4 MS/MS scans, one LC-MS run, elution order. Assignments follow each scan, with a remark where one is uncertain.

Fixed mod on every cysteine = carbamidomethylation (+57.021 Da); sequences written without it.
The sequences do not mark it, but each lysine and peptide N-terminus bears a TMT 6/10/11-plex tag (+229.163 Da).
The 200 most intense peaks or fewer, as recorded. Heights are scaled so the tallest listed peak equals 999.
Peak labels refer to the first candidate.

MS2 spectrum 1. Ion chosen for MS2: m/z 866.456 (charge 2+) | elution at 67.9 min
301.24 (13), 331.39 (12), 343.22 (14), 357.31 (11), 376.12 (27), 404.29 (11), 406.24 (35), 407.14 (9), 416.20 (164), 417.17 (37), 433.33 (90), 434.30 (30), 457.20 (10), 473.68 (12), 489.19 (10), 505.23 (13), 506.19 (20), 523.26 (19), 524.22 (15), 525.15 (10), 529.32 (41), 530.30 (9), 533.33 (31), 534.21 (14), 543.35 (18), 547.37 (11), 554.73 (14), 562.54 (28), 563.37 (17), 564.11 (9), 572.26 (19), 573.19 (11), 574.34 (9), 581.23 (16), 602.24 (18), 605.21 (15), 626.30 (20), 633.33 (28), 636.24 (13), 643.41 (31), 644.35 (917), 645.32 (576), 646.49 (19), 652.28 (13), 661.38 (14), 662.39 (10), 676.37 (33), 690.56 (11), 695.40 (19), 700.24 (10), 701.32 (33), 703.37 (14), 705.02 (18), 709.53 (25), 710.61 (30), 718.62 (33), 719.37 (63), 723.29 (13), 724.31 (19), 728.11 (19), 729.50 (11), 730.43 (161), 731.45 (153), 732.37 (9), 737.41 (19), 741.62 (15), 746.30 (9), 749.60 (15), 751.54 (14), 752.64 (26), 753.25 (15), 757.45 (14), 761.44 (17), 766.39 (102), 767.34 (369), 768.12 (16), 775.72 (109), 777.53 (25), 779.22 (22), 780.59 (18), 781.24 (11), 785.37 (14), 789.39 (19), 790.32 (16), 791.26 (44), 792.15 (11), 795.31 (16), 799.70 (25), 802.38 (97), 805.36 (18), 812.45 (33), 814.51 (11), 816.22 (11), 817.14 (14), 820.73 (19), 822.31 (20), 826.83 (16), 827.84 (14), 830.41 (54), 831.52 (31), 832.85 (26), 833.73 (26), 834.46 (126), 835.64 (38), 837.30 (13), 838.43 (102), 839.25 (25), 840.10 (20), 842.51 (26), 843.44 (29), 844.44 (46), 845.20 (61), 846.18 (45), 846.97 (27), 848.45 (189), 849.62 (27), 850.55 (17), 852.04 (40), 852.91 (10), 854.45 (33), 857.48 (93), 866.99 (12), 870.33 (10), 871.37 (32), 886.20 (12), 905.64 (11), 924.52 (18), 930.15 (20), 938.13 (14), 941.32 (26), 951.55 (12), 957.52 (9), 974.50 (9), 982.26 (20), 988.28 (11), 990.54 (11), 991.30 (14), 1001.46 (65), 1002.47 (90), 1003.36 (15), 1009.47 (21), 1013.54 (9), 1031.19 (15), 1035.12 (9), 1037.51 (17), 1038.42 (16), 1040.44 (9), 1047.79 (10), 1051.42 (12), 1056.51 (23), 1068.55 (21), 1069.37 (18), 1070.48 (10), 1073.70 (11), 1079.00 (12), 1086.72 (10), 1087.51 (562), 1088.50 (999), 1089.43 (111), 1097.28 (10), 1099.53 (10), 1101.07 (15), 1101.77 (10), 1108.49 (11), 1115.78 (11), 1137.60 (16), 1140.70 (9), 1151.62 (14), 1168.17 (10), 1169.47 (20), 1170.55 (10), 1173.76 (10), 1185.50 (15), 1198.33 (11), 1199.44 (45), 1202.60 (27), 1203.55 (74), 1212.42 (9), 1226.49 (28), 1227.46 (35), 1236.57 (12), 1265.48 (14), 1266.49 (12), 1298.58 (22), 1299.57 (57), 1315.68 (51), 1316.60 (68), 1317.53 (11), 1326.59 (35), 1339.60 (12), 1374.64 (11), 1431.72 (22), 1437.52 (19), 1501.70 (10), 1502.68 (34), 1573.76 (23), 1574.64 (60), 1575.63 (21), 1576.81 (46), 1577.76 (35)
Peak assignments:
m/z 376.12: y1
m/z 433.33: y2
m/z 633.33: y4
m/z 730.43: y5
m/z 1087.51: y8
m/z 1202.60: y9
m/z 1315.68: y10
m/z 416.20: b2
m/z 529.32: b3
m/z 644.35: b4
m/z 1001.46: b7
m/z 1298.58: b10
m/z 843.44: y6-H2O
m/z 844.44: y6-NH3
m/z 417.17: b2 isotope
m/z 434.30: y2 isotope
m/z 530.30: b3 isotope
First choice: ADLDPEMPAEGK isolated at M+1
Est. probability: 99%
Calculated mass: 1729.8962 Da
Share of listed intensity explained: 26%

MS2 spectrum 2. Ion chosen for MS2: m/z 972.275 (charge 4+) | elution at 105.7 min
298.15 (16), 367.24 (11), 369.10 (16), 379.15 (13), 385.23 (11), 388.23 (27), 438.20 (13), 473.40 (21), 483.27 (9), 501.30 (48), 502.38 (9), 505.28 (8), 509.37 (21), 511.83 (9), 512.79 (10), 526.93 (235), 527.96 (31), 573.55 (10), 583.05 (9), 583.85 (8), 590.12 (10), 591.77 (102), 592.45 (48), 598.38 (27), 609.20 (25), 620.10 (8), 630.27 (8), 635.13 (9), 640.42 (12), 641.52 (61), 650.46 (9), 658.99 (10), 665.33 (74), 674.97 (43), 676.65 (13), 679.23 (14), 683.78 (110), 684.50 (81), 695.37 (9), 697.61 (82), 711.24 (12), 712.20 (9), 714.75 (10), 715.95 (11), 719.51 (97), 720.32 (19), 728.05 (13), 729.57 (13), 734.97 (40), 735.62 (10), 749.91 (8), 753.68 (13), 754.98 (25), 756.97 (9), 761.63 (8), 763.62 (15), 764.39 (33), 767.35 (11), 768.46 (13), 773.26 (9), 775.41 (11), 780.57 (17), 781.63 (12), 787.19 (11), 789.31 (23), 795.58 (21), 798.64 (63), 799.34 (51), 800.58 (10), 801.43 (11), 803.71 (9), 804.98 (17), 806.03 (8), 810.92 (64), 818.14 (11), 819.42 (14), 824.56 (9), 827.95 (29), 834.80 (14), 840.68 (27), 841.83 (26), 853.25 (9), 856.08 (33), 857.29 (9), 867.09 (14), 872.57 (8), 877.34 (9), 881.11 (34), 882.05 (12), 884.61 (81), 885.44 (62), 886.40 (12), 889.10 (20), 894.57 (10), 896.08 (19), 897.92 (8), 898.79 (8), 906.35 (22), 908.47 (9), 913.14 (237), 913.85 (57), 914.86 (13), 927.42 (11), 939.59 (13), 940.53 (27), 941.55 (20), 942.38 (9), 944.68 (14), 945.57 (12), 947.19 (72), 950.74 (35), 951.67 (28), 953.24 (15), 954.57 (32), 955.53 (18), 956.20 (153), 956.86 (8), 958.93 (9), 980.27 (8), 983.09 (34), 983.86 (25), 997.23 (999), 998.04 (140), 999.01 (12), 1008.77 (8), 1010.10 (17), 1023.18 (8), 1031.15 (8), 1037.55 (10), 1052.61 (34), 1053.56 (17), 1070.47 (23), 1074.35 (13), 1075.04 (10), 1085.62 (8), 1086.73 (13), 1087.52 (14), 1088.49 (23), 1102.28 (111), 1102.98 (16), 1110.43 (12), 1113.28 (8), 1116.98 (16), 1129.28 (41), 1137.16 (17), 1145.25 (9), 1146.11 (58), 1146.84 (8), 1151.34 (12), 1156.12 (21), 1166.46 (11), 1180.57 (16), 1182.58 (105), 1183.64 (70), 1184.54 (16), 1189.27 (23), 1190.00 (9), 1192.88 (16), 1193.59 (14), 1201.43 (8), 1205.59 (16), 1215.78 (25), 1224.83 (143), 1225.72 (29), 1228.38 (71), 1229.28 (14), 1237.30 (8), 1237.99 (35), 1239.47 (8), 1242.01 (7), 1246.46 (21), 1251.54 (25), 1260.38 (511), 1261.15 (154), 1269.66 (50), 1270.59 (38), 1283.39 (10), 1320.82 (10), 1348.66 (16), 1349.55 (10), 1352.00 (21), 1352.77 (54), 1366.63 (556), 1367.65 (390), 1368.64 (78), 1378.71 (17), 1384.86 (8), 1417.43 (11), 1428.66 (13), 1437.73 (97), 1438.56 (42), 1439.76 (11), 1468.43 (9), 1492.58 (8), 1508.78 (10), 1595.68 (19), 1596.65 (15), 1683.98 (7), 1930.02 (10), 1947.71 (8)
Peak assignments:
m/z 1182.58: y12
m/z 591.77: y12²⁺
m/z 1269.66: y13
m/z 1366.63: y14
m/z 683.78: y14²⁺
m/z 1437.73: y15
m/z 719.51: y15²⁺
m/z 947.19: y20²⁺
m/z 388.23: b2
m/z 501.30: b3
m/z 1052.61: b6
m/z 526.93: b6²⁺
m/z 856.08: b14²⁺
m/z 884.61: b15²⁺
m/z 997.23: b18²⁺
m/z 1102.28: b20²⁺
m/z 1189.27: b22²⁺
m/z 1224.83: b23²⁺
m/z 1260.38: b24²⁺
m/z 954.57: y10-H2O
m/z 473.40: a3
m/z 913.14: b16²⁺ or y31³⁺
m/z 502.38: b3 isotope
m/z 955.53: y10-H2O isotope
m/z 1053.56: b6 isotope
m/z 1183.64: y12 isotope
m/z 1270.59: y13 isotope
m/z 1367.65: y14 isotope
m/z 1438.56: y15 isotope
First choice: ASLPPKPGTM(+15.99)AAGGGGPAPLSSAAPSPLSSSLGTAGHR isolated at M+1
Est. probability: 98%
Calculated mass: 3884.0620 Da
Share of listed intensity explained: 54%

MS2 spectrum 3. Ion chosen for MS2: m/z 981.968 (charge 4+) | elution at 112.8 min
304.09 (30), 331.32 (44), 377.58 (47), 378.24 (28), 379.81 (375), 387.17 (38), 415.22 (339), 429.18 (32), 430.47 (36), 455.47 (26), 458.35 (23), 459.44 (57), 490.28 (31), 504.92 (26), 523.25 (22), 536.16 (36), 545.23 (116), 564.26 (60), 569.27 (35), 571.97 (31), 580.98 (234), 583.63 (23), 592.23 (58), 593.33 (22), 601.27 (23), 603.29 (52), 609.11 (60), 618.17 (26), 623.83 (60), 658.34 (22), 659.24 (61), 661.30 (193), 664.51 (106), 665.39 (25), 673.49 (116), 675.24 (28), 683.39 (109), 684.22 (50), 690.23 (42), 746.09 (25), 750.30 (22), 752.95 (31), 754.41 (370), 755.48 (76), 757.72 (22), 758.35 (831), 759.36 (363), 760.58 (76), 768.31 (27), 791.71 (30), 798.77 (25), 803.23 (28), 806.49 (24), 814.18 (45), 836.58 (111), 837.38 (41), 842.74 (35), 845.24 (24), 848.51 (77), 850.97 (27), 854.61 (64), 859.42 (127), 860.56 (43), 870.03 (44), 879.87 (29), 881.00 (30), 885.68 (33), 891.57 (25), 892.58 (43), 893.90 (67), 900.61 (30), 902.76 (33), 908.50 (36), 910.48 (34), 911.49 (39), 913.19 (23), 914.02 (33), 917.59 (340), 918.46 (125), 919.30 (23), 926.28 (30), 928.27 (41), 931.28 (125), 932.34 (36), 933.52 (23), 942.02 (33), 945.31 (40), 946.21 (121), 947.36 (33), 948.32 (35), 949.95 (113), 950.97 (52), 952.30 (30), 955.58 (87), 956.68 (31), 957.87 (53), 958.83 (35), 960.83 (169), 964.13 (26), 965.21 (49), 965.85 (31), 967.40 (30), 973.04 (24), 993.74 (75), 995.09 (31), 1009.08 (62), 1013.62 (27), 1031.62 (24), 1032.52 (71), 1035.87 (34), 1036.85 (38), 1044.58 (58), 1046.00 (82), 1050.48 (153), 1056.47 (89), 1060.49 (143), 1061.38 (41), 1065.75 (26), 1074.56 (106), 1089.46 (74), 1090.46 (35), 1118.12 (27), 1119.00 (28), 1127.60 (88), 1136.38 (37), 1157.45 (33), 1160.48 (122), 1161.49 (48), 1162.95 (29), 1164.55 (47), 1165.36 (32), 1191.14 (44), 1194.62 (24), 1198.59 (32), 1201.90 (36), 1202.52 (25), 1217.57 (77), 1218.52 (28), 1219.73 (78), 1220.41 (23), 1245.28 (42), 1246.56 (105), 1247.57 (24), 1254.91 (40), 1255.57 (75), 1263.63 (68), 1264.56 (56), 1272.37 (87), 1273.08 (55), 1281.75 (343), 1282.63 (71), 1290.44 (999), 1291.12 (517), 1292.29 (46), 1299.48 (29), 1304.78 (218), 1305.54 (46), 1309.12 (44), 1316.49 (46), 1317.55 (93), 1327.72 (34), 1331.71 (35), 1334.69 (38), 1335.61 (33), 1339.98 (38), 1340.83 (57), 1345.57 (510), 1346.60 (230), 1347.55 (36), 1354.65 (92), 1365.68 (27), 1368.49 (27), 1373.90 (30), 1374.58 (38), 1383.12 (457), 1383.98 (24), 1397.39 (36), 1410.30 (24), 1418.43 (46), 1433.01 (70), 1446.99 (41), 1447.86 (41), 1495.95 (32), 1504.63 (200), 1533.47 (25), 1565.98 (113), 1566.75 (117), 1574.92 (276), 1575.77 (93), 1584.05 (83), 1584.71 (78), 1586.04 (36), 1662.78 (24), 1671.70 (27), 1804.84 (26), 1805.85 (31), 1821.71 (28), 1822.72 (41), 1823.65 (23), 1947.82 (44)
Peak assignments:
m/z 304.09: y2
m/z 564.26: y4
m/z 661.30: y5
m/z 758.35: y6
m/z 379.81: y6²⁺
m/z 859.42: y7
m/z 1060.49: y9
m/z 1246.56: y11
m/z 1317.55: y12
m/z 946.21: y18²⁺
m/z 1046.00: y20²⁺
m/z 1127.60: y21²⁺
m/z 1290.44: y25²⁺
m/z 1354.65: y26²⁺
m/z 1383.12: y27²⁺
m/z 1504.63: y30²⁺
m/z 415.22: b2
m/z 569.27: b4
m/z 683.39: b5
m/z 754.41: b6
m/z 917.59: b7
m/z 1032.52: b8
m/z 1089.46: b9
m/z 545.23: b9²⁺
m/z 1160.48: b10
m/z 580.98: b10²⁺
m/z 1217.57: b11
m/z 1345.57: b12
m/z 673.49: b12²⁺
m/z 1671.70: b16
m/z 1947.82: b18
m/z 1304.78: b25²⁺
m/z 1584.05: b31²⁺
m/z 1281.75: y25-H2O²⁺
m/z 1074.56: b20-H2O²⁺
m/z 684.22: b5 isotope
m/z 755.48: b6 isotope
m/z 759.36: y6 isotope
m/z 860.56: y7 isotope
m/z 918.46: b7 isotope
m/z 1061.38: y9 isotope
m/z 1090.46: b9 isotope
m/z 1161.49: b10 isotope
m/z 1218.52: b11 isotope
m/z 1247.57: y11 isotope
m/z 1346.60: b12 isotope
First choice: GQPGNAYDGAGQPSAAYLSMSQGAVAN(+0.98)ANSTPPPYER
Est. probability: 40%
Alternatives: GQPGNAYDGAGQPSAAYLSMSQGAVANAN(+0.98)STPPPYER (25%); GQPGNAYDGAGQPSAAYLSMSQGAVANANSTPPPYER isolated at M+1 (25%)

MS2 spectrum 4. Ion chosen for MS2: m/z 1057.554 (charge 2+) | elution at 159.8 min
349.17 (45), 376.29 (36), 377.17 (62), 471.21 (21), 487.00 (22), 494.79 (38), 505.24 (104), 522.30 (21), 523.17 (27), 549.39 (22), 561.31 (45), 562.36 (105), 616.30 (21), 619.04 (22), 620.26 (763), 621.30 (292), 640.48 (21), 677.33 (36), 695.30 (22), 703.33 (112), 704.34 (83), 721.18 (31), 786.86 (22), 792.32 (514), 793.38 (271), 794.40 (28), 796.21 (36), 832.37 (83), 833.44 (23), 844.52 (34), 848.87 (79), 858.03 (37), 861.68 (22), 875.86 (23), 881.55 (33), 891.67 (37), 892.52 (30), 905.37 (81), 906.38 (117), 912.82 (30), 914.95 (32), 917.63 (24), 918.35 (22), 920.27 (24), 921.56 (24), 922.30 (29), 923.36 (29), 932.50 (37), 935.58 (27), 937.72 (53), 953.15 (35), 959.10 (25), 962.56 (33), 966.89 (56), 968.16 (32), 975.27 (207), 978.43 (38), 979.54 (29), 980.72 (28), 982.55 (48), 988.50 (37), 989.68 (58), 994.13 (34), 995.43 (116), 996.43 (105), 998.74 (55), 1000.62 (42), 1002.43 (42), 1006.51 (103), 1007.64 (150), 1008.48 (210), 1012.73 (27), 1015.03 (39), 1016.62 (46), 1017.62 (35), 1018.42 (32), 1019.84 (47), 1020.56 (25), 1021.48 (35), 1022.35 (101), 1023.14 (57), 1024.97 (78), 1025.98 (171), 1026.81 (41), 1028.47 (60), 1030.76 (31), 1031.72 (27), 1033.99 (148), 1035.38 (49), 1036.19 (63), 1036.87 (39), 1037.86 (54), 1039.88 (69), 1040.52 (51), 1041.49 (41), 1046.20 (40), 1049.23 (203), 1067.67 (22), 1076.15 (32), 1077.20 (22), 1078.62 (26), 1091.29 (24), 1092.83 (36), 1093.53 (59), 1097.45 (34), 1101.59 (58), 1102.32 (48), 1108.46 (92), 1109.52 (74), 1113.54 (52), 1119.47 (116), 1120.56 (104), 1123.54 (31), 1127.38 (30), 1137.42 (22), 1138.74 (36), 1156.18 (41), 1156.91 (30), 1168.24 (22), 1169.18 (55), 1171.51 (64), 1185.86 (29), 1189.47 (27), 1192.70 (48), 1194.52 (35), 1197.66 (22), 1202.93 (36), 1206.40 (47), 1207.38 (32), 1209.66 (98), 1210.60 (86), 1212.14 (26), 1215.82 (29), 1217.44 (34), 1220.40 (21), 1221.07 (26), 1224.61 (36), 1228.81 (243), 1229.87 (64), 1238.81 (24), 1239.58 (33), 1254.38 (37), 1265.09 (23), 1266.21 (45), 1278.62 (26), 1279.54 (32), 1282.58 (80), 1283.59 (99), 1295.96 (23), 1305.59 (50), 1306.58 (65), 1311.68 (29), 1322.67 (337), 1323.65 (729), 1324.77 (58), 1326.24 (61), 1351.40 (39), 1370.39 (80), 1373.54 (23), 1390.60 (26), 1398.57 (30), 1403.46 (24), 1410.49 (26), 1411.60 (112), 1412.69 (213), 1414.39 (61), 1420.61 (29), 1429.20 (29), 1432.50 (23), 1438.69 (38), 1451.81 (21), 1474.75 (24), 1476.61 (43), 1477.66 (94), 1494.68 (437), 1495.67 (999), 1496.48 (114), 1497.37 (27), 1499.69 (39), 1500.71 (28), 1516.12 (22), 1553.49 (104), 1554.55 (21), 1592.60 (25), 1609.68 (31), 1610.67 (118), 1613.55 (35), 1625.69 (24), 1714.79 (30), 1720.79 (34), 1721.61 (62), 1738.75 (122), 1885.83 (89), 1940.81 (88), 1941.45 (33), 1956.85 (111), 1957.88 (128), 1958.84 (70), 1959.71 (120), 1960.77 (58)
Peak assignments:
m/z 616.30: y5
m/z 703.33: y6
m/z 832.37: y7
m/z 995.43: y8
m/z 1108.46: y9
m/z 1209.66: y10
m/z 1322.67: y11
m/z 1494.68: y13
m/z 1609.68: y14
m/z 377.17: b1
m/z 505.24: b2
m/z 620.26: b3
m/z 677.33: b4
m/z 792.32: b5
m/z 905.37: b6
m/z 1006.51: b7
m/z 1119.47: b8
m/z 1282.58: b9
m/z 1411.60: b10
m/z 1305.59: y11-NH3
m/z 1420.61: y12-NH3
m/z 1477.66: y13-NH3
m/z 1720.79: y15-NH3
m/z 988.50: b7-H2O
m/z 1101.59: b8-H2O
m/z 349.17: a1
m/z 1049.23: precursor-NH3²⁺
m/z 621.30: b3 isotope
m/z 793.38: b5 isotope
m/z 833.44: y7 isotope
m/z 1109.52: y9 isotope
m/z 1210.60: y10 isotope
First choice: FQDGDLTLYQ(+0.98)SNTILR
Est. probability: 90%
Alternatives: FQDGDLTLYQSN(+0.98)TILR (10%)
Calculated mass: 2113.0894 Da
Share of listed intensity explained: 32%

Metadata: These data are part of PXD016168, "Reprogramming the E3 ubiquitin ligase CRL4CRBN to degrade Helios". The sample under study is from Homo sapiens. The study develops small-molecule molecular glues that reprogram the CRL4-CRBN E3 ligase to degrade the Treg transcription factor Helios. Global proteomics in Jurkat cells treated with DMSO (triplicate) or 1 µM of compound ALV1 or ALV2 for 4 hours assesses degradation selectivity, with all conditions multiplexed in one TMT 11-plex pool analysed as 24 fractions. Sample conditions: run type: fraction series; strain: Jurkat; material: cells; health: T-cell acute lymphoblastic leukemia cell line; time: 4 hours; tmt channels: vehicle (DMSO) x3, ALV1 1 µM, ALV2 1 µM; fraction: 4. Cleavage enzyme: trypsin. Measured on Orbitrap Fusion Lumos (CID). Fragments were measured at unit resolution, so match them within 0.5 m/z.